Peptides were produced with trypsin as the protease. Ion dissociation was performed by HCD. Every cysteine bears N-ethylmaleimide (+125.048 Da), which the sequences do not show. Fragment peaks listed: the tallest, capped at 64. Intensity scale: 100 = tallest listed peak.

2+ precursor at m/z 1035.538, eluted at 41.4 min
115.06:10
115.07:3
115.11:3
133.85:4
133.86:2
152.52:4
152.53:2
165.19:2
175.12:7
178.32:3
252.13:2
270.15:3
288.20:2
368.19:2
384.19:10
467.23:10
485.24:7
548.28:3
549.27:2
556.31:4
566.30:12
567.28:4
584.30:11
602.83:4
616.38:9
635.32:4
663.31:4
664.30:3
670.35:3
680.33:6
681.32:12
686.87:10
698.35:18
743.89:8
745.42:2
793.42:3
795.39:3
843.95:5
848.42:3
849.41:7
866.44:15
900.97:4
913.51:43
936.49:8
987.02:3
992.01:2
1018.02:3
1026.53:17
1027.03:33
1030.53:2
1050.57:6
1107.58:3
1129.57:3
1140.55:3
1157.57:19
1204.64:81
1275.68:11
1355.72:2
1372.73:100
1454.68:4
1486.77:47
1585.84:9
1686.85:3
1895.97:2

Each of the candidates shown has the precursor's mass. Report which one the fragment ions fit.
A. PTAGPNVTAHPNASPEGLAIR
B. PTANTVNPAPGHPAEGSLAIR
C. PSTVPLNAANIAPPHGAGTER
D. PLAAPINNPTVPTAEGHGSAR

B; PTANTVNPAPGHPAEGSLAIR. b and y ions matched in the spectrum: 9 for A, 29 for B, 3 for C and 4 for D.

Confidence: confident, 99%
Peak annotations: y1 (175.12), b3-H2O (252.13), b3 (270.15), y2 (288.20), b4 (384.19), b5-H2O (467.23), b5 (485.24), a6 (556.31), b6-H2O (566.30), b6-NH3 (567.28), b6 (584.30), y12^2+ (602.83), y6 (616.38), a7 (670.35), b7-H2O (680.33), b7-NH3 (681.32), y14^2+ (686.87), b7 (698.35), y15^2+ (743.89), y7 (745.42), y16^2+ (793.42), b8 (795.39), y17^2+ (843.95), b9-H2O (848.42), b9-NH3 (849.41), b9 (866.44), y18^2+ (900.97), y9 (913.51), y19^2+ (936.49), y20^2+ (987.02), precursor-H2O^2+ (1026.53), precursor-NH3^2+ (1027.03), y10 (1050.57), y11 (1107.58), a12 (1129.57), b12-NH3 (1140.55), b12 (1157.57), y12 (1204.64), y13 (1275.68), y14-NH3 (1355.72), y14 (1372.73), y15 (1486.77), y16 (1585.84), b20 (1895.97)